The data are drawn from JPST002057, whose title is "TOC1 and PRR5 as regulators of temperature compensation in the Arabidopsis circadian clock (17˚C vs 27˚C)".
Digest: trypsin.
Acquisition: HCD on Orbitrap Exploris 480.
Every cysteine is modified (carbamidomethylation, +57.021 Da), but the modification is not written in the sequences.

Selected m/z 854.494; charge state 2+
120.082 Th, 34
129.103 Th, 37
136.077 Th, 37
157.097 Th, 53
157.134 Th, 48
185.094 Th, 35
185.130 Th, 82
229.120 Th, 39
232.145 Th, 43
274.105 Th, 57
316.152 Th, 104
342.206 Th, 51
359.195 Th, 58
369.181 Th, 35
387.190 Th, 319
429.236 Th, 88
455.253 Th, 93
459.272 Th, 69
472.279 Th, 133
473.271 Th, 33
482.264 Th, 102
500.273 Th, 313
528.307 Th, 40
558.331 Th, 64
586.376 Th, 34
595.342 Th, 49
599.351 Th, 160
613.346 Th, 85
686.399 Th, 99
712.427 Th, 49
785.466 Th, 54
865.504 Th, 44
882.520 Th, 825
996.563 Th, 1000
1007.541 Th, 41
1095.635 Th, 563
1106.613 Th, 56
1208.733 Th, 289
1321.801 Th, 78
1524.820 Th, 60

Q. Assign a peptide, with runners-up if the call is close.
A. IASDLLVNPVQVNIGR
Estimated confidence: confident

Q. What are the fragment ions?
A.
ion	m/z
y(2)	232.145
y(4)	459.272
y(6)	686.399
y(7)	785.466
y(8)	882.520
y(9)	996.563
y(10)	1095.635
y(12)	1321.801
b(2)	185.130
b(4)	387.190
b(5)	500.273
b(7)	712.427
b(4)-H2O	369.181
b(5)-H2O	482.264
b(6)-H2O	595.342
a(2)	157.134
a(4)	359.195
a(5)	472.279
int DL	229.120
int ASD	274.105
int SDL	316.152
int DLL	342.206
int SDLL	429.236

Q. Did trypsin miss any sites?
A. Missed cleavages: none.

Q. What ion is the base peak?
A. m/z 996.563 represents y(9), namely the last 9 residues (NPVQVNIGR), charge 1+.

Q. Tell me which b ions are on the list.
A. b2, b4, b5 and b7.